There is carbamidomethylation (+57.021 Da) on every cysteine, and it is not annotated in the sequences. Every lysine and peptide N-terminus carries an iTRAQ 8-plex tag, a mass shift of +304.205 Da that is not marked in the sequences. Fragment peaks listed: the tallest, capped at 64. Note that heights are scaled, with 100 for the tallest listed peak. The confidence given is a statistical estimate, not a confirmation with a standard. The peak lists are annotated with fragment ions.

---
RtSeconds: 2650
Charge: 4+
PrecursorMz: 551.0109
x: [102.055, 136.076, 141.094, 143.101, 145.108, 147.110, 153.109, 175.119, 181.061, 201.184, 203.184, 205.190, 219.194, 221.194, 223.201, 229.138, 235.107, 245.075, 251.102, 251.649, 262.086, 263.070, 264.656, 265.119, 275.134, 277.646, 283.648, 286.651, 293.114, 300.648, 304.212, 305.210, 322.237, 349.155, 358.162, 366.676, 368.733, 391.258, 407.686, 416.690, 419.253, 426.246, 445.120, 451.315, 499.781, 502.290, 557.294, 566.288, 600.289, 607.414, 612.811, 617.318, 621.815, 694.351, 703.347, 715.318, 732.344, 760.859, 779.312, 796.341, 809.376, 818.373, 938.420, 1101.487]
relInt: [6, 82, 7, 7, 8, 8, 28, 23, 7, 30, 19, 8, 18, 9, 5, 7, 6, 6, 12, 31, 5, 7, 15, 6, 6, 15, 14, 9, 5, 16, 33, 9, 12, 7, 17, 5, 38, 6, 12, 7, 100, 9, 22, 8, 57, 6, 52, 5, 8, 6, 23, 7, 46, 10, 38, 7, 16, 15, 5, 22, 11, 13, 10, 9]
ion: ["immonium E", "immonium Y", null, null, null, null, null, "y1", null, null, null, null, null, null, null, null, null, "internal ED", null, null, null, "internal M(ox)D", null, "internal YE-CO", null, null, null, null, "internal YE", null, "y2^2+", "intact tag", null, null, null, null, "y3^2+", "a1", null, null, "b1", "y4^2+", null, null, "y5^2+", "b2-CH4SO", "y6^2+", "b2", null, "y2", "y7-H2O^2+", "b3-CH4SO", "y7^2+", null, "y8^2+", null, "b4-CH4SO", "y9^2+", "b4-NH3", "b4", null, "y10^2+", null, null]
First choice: NM(ox)DDYEDFDEKR - 0.99
Calculated monoisotopic mass: 2200.0204 Da | Mass error: -2.7 ppm | Backbone bonds with an ion: 11 of 11 | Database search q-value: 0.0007 | Protein match: LMBR1 domain containing 2 (Lmbrd2, D3ZUP8) | Location: 286-297 | Measured neutral mass: 2200.014 Da

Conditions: Material from Rattus rattus was analysed. The sample: material: INS-1E insulinoma cells; strain: INS-1E. Enzyme used for proteolysis: trypsin. The spectra come from LTQ Orbitrap Velos, and fragmentation was by HCD.